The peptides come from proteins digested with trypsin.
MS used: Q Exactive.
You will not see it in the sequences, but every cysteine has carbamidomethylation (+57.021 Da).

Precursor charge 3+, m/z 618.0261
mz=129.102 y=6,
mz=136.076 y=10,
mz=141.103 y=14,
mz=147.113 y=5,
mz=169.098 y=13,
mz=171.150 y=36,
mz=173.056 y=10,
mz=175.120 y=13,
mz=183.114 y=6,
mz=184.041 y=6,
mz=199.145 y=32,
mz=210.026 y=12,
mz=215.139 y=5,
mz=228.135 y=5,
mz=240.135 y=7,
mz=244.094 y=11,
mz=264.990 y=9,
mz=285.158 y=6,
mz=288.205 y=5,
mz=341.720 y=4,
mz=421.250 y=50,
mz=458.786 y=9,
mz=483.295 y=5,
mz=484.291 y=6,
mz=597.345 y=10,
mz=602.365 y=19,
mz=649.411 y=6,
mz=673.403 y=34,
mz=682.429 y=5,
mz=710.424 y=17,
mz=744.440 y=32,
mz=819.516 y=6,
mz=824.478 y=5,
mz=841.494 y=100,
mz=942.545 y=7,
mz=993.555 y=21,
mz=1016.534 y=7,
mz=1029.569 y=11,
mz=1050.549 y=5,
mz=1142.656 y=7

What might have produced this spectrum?
VVVGQGGILSTPAASNLIR - confident

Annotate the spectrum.
| m/z | ion |
|---|---|
| 841.494 | y8+ |
| 421.250 | y8++ |
| 171.150 | a2+ |
| 673.403 | y6+ |
| 744.440 | y7+ |
| 199.145 | b2+ |
| 602.365 | y5+ |
| 710.424 | b8+ |
| 141.103 | internal PA-CO |
| 175.120 | y1+ |
| 169.098 | internal PA |
| 1029.569 | y10+ |
| 942.545 | y9+ |
| 240.135 | internal PAA |
| 1142.656 | y11+ |
| 285.158 | internal VGQ |
| 682.429 | a8+ |
| 228.135 | internal NL |
| 288.205 | y2+ |
| 483.295 | b5+ |

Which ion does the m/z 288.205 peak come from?
It is y2+ at m/z 288.205: the last 2 residues (IR), charge 1+.